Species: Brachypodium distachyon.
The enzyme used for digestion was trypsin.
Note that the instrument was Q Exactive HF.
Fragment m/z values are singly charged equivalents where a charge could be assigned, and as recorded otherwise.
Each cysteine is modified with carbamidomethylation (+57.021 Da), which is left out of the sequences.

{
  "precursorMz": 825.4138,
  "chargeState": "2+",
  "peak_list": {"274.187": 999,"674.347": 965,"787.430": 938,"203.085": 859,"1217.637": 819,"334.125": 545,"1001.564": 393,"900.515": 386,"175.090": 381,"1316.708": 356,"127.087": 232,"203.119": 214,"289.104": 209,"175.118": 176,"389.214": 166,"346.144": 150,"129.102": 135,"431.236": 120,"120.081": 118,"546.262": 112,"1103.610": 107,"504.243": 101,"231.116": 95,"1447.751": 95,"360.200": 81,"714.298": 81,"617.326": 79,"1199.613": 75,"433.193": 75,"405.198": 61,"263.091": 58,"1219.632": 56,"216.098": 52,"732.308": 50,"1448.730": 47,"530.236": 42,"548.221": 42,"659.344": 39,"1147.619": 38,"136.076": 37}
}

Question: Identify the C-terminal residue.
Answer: Arginine, R.

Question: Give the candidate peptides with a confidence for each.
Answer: AMMVDTTILGLDDVR
Confidence in the match: firm

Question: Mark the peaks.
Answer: y_2 (274.187), y_6 (674.347), y_7 (787.430), b_2 (203.085), y_11 (1217.637), b_3 (334.125), y_9 (1001.564), y_8 (900.515), a_2 (175.090), y_12 (1316.708), internal MV-CO (203.119), y_1 (175.118), y_3 (389.214), internal MVD (346.144), y_4 (504.243), internal MV (231.116), y_13 (1447.751), y_5 (617.326), b_4 (433.193), a_4 (405.198), b_7-H2O (732.308), b_5 (548.221)

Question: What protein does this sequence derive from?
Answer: Glucose-1-phosphate adenylyltransferase (LOC100832788, I1I399), residues 272 to 286.

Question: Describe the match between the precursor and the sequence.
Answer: The calculated value is m/z 825.4155, and the resulting error is -2.0 ppm.

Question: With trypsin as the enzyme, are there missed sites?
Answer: There are none.